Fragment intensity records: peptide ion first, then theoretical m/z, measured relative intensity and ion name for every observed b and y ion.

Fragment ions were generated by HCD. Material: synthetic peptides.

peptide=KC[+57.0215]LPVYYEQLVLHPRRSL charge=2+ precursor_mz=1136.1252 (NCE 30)
289.133[0.151] (b2); 375.235[0.389] (y3); 402.217[0.396] (b3); 598.338[0.280] (b5); 609.875[0.116] (y10^2); 628.389[0.646] (y5)
765.448[0.138] (y6); 935.520[1.000] (y15^2); 992.062[0.706] (y16^2); 1027.062[0.397] (b16^2); 1053.507[0.337] (b8); 1070.578[0.322] (b17^2)
1072.078[0.555] (y17^2); 1218.743[0.375] (y10)

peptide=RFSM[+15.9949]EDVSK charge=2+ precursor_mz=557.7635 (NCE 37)
147.113[0.545] (y1); 234.145[0.948] (y2); 269.626[0.023] (b4^2); 304.177[0.067] (b2); 333.213[0.281] (y3); 334.147[0.067] (b5^2)
391.209[0.073] (b3); 391.661[0.067] (b6^2); 448.240[0.052] (y4); 484.711[0.019] (b8^2); 538.244[0.148] (b4); 577.283[0.019] (y5)
667.287[0.135] (b5); 782.314[1.000] (b6); 811.350[0.008] (y7); 881.382[0.133] (b7); 958.419[0.004] (y8); 968.414[0.063] (b8)

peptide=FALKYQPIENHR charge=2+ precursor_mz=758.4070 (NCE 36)
175.119[0.300] (y1); 219.113[0.439] (b2); 312.178[0.039] (y2); 332.197[0.036] (b3); 426.221[0.139] (y3); 623.355[0.103] (b5)
765.400[1.000] (y6); 893.459[0.359] (y7); 1056.522[0.809] (y8); 1184.617[0.219] (y9); 1297.701[0.039] (y10)

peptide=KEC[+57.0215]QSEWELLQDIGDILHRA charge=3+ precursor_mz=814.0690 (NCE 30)
192.111[0.013] (y3^2); 246.156[0.157] (y2); 248.653[0.014] (y4^2); 258.145[0.034] (b2); 305.195[0.081] (y5^2); 362.709[0.037] (y6^2)
383.215[0.246] (y3); 391.219[0.129] (y7^2); 418.175[0.036] (b3); 447.761[0.216] (y8^2); 474.698[0.053] (b7^2); 496.299[0.255] (y4)
505.275[0.079] (y9^2); 539.219[0.221] (b8^2); 546.234[0.049] (b4); 569.304[0.197] (y10^2); 595.761[0.219] (b9^2); 609.383[0.242] (y5)
625.846[0.163] (y11^2); 633.266[0.032] (b5); 652.303[0.127] (b10^2); 682.388[0.119] (y12^2); 716.332[0.019] (b11^2); 724.410[0.185] (y6)
746.910[0.022] (y13^2); 762.309[0.229] (b6); 773.846[0.177] (b12^2); 781.432[1.000] (y7); 830.388[0.037] (b13^2); 839.949[0.039] (y14^2)
894.516[0.324] (y8); 904.471[0.021] (y15^2); 916.412[0.028] (b15^2); 948.388[0.171] (b7); 1009.543[0.476] (y9); 1012.016[0.024] (y17^2)
1077.431[0.457] (b8); 1092.031[0.054] (y18^2); 1098.026[0.038] (b18^2); 1137.601[0.405] (y10); 1156.552[0.053] (y19^2); 1190.515[0.438] (b9)
1250.685[0.107] (y11); 1303.599[0.147] (b10); 1363.769[0.021] (y12)

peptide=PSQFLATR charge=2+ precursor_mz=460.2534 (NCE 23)
175.119[0.116] (y1); 185.092[0.742] (b2); 230.648[0.016] (y4^2); 276.167[0.153] (y2); 313.151[0.414] (b3); 347.204[0.475] (y3)
368.211[0.366] (y6^2); 411.727[0.091] (y7^2); 573.303[0.141] (b5); 607.356[0.990] (y5); 644.340[0.060] (b6); 735.415[0.908] (y6)
745.388[0.021] (b7); 822.447[1.000] (y7)

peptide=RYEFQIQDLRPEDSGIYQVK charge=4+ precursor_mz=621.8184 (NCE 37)
147.113[0.222] (y1); 246.181[0.259] (y2); 298.645[0.020] (b4^2); 320.172[0.102] (b2); 325.697[0.009] (y5^2); 362.674[0.044] (b5^2)
374.240[0.084] (y3); 449.214[0.829] (b3); 537.303[0.281] (y4); 568.285[0.215] (y10^2); 596.283[0.712] (b4); 630.330[0.010] (y16^3)
646.336[0.046] (y11^2); 650.387[0.034] (y5); 675.352[0.012] (b10^2); 702.878[0.342] (y12^2); 707.409[0.045] (y6); 724.341[1.000] (b5)
760.391[0.255] (y13^2); 794.441[0.084] (y7); 824.420[0.281] (y14^2); 837.425[0.150] (b6); 845.913[0.044] (b13^2); 880.963[0.111] (y15^2)
917.940[0.043] (b15^2); 1080.511[0.044] (b8); 1135.563[0.054] (y10)

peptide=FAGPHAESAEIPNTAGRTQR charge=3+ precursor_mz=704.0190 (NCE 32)
175.119[0.326] (y1); 500.768[0.383] (y9^2); 510.246[0.169] (b5); 557.310[0.475] (y10^2); 581.283[0.154] (b6); 700.866[0.544] (y13^2)
765.387[0.617] (y14^2); 797.358[0.118] (b8); 800.906[1.000] (y15^2); 869.435[0.478] (y16^2); 946.472[0.182] (y18^2); 997.437[0.281] (b10)
1110.521[0.156] (b11)

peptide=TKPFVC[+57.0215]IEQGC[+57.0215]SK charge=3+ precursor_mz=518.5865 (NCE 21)
147.113[0.074] (y1); 230.150[0.365] (b2); 234.145[0.058] (y2); 290.131[0.117] (y5^2); 354.653[0.147] (y6^2); 367.189[0.444] (b6^2)
411.195[0.132] (y7^2); 423.731[0.179] (b7^2); 451.197[0.396] (y4); 488.252[0.260] (b8^2); 491.210[0.316] (y8^2); 552.281[0.083] (b9^2)
573.340[0.169] (b5); 579.255[0.695] (y5); 662.805[1.000] (y11^2); 708.298[0.917] (y6); 733.370[0.331] (b6); 821.382[0.371] (y7)
846.454[0.196] (b7); 975.497[0.084] (b8); 981.413[0.083] (y8)

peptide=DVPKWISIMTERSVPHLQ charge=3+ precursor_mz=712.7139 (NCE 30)
147.076[0.457] (y1); 215.103[0.174] (b2); 260.160[0.437] (y2); 312.155[0.048] (b3); 397.219[0.085] (y3); 494.272[0.675] (y4)
593.341[0.062] (y5); 599.306[0.056] (y10^2); 626.330[0.407] (b5); 699.364[0.333] (y12^2); 755.906[0.577] (y13^2); 772.401[0.082] (b13^2)
821.935[0.303] (b14^2); 826.446[0.060] (b7); 848.946[1.000] (y14^2); 870.461[0.094] (b15^2); 912.993[0.238] (y15^2); 938.991[0.144] (b16^2)
961.519[0.335] (y16^2); 1066.564[0.050] (y9); 1197.604[0.060] (y10); 1397.721[0.086] (y12)

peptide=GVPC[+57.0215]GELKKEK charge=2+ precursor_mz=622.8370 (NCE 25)
147.113[0.010] (y1); 157.097[0.025] (b2); 254.150[0.002] (b3); 276.155[0.008] (y2); 404.250[0.010] (y3); 496.266[0.008] (y8^2)
532.345[0.006] (y4); 544.792[1.000] (y9^2); 549.784[0.003] (b10^2); 594.326[0.003] (y10^2); 600.245[0.003] (b6); 645.429[0.007] (y5)
713.329[0.003] (b7); 831.493[0.018] (y7); 841.424[0.003] (b8); 969.519[0.005] (b9); 991.524[0.010] (y8); 1088.577[0.075] (y9)
1098.561[0.005] (b10)

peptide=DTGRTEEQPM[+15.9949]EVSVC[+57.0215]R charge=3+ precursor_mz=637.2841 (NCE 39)
175.119[0.292] (y1); 217.082[0.127] (b2); 274.103[0.021] (b3); 330.651[0.006] (b6^2); 335.150[0.158] (y2); 395.172[0.054] (b7^2)
430.204[0.099] (b4); 434.218[0.147] (y3); 448.702[0.022] (y7^2); 459.202[0.042] (b8^2); 497.228[0.207] (y8^2); 507.728[0.030] (b9^2)
521.250[1.000] (y4); 531.252[0.067] (b5); 581.246[0.010] (b10^2); 620.318[0.706] (y5); 660.295[0.315] (b6); 749.361[0.813] (y6)
788.351[0.050] (b14^2); 789.337[0.791] (b7); 896.396[0.135] (y7); 917.396[0.704] (b8); 993.449[0.079] (y8)

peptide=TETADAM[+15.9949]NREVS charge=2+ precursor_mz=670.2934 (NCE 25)
106.050[0.022] (y1); 205.118[0.130] (y2); 231.098[0.974] (b2); 332.145[0.340] (b3); 334.161[0.022] (y3); 403.182[0.116] (b4)
469.206[0.020] (y8^2); 490.262[0.071] (y4); 503.717[0.045] (b9^2); 504.724[0.020] (y9^2); 518.209[0.155] (b5); 555.248[0.506] (y10^2)
568.238[1.000] (b10^2); 589.246[0.056] (b6); 617.772[0.846] (b11^2); 619.770[0.030] (y11^2); 736.282[0.037] (b7); 751.340[0.228] (y6)
822.377[0.328] (y7); 850.325[0.013] (b8); 937.404[0.566] (y8); 1006.426[0.056] (b9); 1008.441[0.410] (y9); 1109.489[0.770] (y10)
1135.468[0.194] (b10); 1234.537[0.012] (b11); 1238.532[0.007] (y11)